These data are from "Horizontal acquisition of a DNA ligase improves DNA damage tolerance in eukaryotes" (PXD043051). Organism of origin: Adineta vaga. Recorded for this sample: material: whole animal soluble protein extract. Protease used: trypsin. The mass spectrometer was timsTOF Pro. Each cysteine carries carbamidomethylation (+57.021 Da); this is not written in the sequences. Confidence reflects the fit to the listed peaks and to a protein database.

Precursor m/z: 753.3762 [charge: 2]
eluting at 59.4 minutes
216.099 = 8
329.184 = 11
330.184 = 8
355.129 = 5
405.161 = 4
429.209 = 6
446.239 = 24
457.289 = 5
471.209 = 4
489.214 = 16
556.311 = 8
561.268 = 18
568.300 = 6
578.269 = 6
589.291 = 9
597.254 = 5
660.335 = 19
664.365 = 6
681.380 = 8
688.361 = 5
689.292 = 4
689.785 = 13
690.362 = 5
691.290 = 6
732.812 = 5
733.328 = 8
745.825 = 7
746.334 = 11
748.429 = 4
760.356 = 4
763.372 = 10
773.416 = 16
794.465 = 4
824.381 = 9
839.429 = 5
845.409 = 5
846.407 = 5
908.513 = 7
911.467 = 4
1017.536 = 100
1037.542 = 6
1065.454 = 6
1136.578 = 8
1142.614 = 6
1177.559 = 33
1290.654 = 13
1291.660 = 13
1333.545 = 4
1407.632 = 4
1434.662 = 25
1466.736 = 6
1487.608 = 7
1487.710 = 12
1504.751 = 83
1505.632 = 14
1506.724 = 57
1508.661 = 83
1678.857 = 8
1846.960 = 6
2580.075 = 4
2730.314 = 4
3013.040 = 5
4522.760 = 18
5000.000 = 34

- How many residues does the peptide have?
  Its length is 13 residues.

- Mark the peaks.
  b(2) = 216.099, b(3) = 329.184, CPF internal = 405.161, y(4)-NH3 = 429.209, y(4) = 446.239, b(4)-H2O = 471.209, b(4) = 489.214, y(5) = 561.268, y(10)^2 = 589.291, y(6) = 660.335, b(6) = 733.328, y(7) = 773.416, b(7) = 846.407, y(9) = 1017.536, y(10) = 1177.559, y(11) = 1290.654, y(11)+i = 1291.660

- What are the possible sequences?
  SQLCPFLVDPSSR (secure)

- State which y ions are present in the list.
  y4, y5, y6, y7, y9, y10 and y11.